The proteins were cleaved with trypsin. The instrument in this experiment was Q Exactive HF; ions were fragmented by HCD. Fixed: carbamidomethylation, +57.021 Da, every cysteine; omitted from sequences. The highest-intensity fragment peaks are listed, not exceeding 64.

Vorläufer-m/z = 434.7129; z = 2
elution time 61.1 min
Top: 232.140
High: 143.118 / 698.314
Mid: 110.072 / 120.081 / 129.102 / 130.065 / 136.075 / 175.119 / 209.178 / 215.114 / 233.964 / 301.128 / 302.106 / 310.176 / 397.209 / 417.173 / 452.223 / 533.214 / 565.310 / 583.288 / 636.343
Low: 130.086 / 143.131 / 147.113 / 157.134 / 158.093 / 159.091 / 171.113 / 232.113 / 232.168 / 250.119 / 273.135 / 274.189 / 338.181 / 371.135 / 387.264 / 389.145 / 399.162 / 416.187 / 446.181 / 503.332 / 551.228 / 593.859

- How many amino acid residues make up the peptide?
  Residue count: 7.

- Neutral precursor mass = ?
  From (m/z − 1.00728) × 2 we get 867.411 Da.

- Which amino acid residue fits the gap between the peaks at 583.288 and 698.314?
  Observed 115.026, residue mass 115.027, matched to aspartate (D).

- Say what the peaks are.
  147.113 → y(1) +K
310.176 → y(2) +Y
397.209 → y(3) +S
583.288 → y(4) +W
698.314 → y(5) +D
171.113 → b(2) +GI
129.102 → y(1)-H2O
130.086 → y(1)-NH3
143.118 → a(2)
371.135 → DWS-H2O internal
389.145 → DWS internal
136.075 → Y immonium
159.091 → W immonium

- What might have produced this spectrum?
  GIDWSYK [firm]
Probably co-isolated: HYYSIAINYR [z=3] - y(1) 175.119, b(2) 301.128, y(2) 338.181, y(3) 452.223, b(4) 551.228, y(4) 565.310, y(5) 636.343